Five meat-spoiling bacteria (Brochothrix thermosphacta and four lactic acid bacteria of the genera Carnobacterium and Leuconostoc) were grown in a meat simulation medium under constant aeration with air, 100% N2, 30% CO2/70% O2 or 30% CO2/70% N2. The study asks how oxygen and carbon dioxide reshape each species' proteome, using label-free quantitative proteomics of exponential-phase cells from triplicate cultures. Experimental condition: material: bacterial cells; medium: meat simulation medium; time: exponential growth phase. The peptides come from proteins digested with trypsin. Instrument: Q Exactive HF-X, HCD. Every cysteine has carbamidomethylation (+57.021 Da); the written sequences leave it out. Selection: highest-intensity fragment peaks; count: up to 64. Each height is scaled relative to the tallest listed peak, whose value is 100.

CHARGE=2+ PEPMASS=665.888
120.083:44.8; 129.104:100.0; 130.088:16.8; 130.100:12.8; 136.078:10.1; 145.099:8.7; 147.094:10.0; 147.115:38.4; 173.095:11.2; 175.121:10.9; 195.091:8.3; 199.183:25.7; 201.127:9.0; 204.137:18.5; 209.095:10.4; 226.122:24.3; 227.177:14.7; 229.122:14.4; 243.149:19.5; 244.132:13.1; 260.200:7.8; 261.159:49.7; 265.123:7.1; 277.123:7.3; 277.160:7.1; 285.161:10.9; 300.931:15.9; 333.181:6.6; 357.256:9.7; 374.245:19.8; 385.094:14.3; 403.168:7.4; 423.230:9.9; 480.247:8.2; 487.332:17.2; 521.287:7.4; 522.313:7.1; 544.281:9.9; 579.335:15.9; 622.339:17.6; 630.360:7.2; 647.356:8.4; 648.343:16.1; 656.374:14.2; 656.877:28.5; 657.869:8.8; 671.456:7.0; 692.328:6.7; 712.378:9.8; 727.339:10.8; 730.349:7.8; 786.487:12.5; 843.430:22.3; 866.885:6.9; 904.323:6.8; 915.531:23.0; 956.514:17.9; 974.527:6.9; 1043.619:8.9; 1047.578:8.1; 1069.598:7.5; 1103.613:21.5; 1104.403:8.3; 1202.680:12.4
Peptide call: ATNKEDAILLNK isolated at M+1
ID confidence: 0.90
Runners-up: n/a
Chemical formula: C57H100N16O20
Theoretical neutral mass: 1328.7300 Da
Cleavages seen: 10 of 11
Stretches of unproven order: A1-T2
Interpreted peaks: 147.115 = y1, 261.159 = y2, 374.245 = y3, 487.332 = y4, 671.456 = y6, 786.487 = y7, 915.531 = y8, 1043.619 = y9, 522.313 = y9(2+), 579.335 = y10(2+), 173.095 = b2, 544.281 = b5, 730.349 = b7, 843.430 = b8, 956.514 = b9, 1069.598 = b10, 129.104 = y1-H2O, 130.088 = y1-NH3, 243.149 = y2-H2O, 244.132 = y2-NH3, 145.099 = a2, 656.374 = parent-H2O(2+), 656.877 = parent-NH3(2+)